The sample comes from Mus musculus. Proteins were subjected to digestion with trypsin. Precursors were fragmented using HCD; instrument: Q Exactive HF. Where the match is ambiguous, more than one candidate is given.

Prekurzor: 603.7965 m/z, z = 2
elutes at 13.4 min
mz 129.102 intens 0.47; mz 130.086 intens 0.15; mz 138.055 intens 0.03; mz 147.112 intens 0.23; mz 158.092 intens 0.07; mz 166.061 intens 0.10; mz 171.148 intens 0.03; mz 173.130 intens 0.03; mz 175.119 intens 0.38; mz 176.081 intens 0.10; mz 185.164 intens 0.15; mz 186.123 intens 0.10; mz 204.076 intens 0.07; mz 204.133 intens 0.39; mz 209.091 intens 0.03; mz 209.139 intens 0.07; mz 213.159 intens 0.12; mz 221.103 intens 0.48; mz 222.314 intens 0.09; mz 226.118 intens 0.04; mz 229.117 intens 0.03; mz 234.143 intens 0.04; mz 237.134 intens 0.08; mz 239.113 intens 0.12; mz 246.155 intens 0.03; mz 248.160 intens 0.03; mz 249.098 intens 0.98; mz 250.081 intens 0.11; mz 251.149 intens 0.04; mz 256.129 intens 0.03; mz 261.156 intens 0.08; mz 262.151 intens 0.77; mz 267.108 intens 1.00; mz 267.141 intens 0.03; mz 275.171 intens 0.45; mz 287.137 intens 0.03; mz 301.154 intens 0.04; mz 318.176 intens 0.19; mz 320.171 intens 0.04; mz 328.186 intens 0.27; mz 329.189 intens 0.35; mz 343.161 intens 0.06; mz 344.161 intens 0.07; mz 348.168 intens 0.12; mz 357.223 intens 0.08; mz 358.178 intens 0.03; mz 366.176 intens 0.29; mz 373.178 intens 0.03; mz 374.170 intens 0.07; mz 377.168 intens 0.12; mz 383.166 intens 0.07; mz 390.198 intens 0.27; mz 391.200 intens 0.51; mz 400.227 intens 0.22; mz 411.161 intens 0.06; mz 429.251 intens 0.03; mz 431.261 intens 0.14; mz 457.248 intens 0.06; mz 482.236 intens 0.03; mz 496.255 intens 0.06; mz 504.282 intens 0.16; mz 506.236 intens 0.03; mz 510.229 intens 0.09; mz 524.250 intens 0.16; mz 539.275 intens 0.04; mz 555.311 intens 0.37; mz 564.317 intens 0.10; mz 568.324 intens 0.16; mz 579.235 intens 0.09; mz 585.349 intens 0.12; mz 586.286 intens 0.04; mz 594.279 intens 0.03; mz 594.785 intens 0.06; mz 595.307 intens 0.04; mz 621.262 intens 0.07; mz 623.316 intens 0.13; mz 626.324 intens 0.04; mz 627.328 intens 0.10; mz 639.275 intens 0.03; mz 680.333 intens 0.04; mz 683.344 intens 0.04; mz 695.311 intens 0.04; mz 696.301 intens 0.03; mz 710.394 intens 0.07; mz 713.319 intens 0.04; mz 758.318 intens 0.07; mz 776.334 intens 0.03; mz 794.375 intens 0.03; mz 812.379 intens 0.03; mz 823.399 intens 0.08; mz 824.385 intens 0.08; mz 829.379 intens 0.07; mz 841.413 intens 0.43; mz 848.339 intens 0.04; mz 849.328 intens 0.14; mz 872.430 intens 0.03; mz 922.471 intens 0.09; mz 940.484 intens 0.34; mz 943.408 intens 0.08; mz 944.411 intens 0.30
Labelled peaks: 147.112 is y1 +K, 261.156 is y2 +N, 318.176 is y3 +G, 431.261 is y4 +L, 568.324 is y5 +H, 683.344 is y6 +D, 841.413 is y8 +GT, 940.484 is y9 +V, 539.275 is y10++ +H, 267.108 is b2 +EH, 366.176 is b3 +V, 524.250 is b5 +GT, 639.275 is b6 +D, 776.334 is b7 +H, 129.102 is y1-H2O, 130.086 is y1-NH3, 301.154 is y3-NH3, 823.399 is y8-H2O, 824.385 is y8-NH3, 922.471 is y9-H2O, 249.098 is b2-H2O, 348.168 is b3-H2O, 506.236 is b5-H2O, 621.262 is b6-H2O, 758.318 is b7-H2O, 239.113 is a2, 594.785 is precursor-H2O++, 411.161 is int GTDH
Suggested sequence: EHVGTDHLGNK (high)
Elemental formula: C50H79N17O18
Intensity explained: 39%
Bond coverage: 9 of 10
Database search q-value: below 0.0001
Protein: NADH dehydrogenase [ubiquinone] 1 alpha subcomplex assembly factor 2 (Ndufaf2, Q59J78)
Protein positions: 21-31
Organism: Mus musculus
Observed mass: 1205.578 Da